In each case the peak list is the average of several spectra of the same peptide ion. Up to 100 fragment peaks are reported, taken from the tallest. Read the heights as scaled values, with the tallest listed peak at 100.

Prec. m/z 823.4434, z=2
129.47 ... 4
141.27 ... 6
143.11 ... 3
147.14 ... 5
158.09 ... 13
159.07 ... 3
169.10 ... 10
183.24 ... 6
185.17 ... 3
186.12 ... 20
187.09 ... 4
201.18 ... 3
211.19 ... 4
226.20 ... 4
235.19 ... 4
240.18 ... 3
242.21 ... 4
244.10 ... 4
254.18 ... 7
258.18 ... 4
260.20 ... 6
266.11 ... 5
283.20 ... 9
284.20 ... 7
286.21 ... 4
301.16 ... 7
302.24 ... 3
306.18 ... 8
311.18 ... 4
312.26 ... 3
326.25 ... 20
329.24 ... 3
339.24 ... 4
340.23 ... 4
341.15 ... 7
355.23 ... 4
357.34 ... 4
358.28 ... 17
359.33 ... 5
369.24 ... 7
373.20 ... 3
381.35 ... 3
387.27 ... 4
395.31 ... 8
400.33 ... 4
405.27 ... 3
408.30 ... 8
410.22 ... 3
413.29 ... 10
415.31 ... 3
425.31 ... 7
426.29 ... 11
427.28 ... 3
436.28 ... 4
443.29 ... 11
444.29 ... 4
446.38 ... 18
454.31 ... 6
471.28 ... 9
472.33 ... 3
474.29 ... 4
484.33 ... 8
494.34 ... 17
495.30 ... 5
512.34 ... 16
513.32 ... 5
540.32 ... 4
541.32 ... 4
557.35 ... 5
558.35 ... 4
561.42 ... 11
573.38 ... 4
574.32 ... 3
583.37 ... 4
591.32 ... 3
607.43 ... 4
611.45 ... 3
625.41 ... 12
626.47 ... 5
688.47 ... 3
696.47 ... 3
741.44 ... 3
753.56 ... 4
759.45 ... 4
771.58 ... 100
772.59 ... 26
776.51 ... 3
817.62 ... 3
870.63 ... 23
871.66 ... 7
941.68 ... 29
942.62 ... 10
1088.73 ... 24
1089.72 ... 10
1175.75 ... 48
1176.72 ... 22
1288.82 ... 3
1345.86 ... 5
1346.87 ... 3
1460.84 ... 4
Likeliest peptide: NADGLSFAVPIDSVIK, high
Mods: none
Elemental formula: C74H120N18O24
Cleavages seen: 13 of 15
Identified fragments: 147.14: y1 | 260.20: y2 | 359.33: y3 | 446.38: y4 | 561.42: y5 | 771.58: y7 | 870.63: y8 | 941.68: y9 | 1088.73: y10 | 1175.75: y11 | 1288.82: y12 | 1345.86: y13 | 1460.84: y14 | 186.12: b2 | 301.16: b3 | 358.28: b4 | 471.28: b5 | 558.35: b6 | 776.51: b8 | 753.56: y7-H2O | 169.10: b2-NH3 | 283.20: b3-H2O | 340.23: b4-H2O | 341.15: b4-NH3 | 454.31: b5-NH3 | 540.32: b6-H2O | 688.47: b7-NH3 | 759.45: b8-NH3 | 158.09: a2 | 443.29: a5 | 472.33: b5 isotope | 772.59: y7 isotope | 871.66: y8 isotope | 942.62: y9 isotope | 1089.72: y10 isotope | 1176.72: y11 isotope | 1346.87: y13 isotope

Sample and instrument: The sample is from Zea mays. Peptides were fragmented with HCD. Fragment masses are of low resolution, good to about 0.5 m/z.